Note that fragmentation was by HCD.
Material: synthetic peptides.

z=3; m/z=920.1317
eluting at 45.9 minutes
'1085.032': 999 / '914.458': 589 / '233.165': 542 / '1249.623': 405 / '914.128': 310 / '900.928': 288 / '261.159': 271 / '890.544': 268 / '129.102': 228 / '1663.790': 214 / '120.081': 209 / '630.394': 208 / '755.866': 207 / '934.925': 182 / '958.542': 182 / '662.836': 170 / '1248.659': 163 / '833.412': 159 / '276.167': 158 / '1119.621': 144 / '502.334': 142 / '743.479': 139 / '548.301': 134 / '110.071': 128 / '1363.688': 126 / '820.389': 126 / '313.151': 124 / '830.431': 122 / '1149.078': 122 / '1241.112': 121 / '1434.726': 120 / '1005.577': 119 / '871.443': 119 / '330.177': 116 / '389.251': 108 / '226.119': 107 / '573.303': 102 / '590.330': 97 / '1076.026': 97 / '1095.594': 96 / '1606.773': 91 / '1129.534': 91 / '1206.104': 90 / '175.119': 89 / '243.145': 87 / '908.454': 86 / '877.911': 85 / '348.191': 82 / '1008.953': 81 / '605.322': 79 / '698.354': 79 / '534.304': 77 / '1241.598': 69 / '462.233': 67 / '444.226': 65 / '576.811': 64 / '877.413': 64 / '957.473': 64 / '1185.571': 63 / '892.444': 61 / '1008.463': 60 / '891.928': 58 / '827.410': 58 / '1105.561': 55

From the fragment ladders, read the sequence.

The precursor sits at m/z 920.1317 with charge 3+, so the neutral mass is 2757.373 Da.

y ladder, starting at 19.018 for water plus a proton, read from the C-terminus:
y1 175.119: +156.101 = R
y2 276.167: +101.048 = T
y3 389.251: +113.084 = L/I
y4 502.334: +113.083 = L/I
y5 630.394: +128.060 = Q
y6 743.479: +113.085 = L/I
y7 890.544: +147.065 = F
y8 1005.577: +115.033 = D
y9 1119.621: +114.044 = N
y10 1248.659: +129.038 = E
y11 1363.688: +115.029 = D
y12 1434.726: +71.038 = A
y14 1606.773: +172.047 = a gap that fits D + G (order open)
y15 1663.790: +57.017 = G
Step from the final y ion to the whole peptide (MH+): 1094.59 = unidentified residues

For the b series, read from the N-terminus and start from a proton (1.007):
b2 261.159: +260.152 = a gap that fits F + L/I (order open)
b3 348.191: +87.032 = S
b4 462.233: +114.042 = N
b5 590.330: +128.097 = K
b ion 958.542: +368.212 = unidentified residues
b ion 1095.594: +137.052 = H

Partial sequence: <260.152>SNK<368.212>HG<172.047>ADENDFLQLLTR. Leu and Ile weigh the same, so both are written L.

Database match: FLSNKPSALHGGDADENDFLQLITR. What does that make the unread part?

260.152 Da is FL, whose residues add up to 260.152.
368.212 Da is PSAL, whose residues add up to 368.206.
172.047 Da is GD, whose residues add up to 172.048.
The peptide's calculated mass is 2757.372 Da.

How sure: 0.99
Peak assignments: 110.07 imm H, 120.08 imm F, 175.12 y1, 233.17 a2, 243.15 int(NK), 261.16 b2, 276.17 y2, 330.18 b3-H2O, 348.19 b3, 389.25 y3, 444.23 b4-H2O, 462.23 b4, 502.33 y4, 548.30 b10(2+), 573.30 b5-NH3, 576.81 b11(2+), 590.33 b5, 605.32 b12(2+), 630.39 y5, 662.84 b13(2+), 698.35 b14(2+), 743.48 y6, 755.87 b15(2+), 820.39 b16(2+), 833.41 y23(3+), 877.41 b17(2+), 877.91 b17(2+)+i, 890.54 y7, 891.93 y16-H2O(2+), 900.93 y16(2+), 914.13 precursor-H2O(3+), 914.46 precursor-NH3(3+), 934.93 b18(2+), 957.47 y17(2+), 958.54 b9, 1005.58 y8, 1008.46 b19(2+), 1076.03 y20-H2O(2+), 1085.03 y20(2+), 1095.59 b10, 1119.62 y9, 1149.08 y21(2+), 1185.57 b22(2+), 1206.10 y22(2+), 1241.11 y23-NH3(2+), 1248.66 y10, 1249.62 y23(2+), 1363.69 y11, 1434.73 y12, 1606.77 y14, 1663.79 y15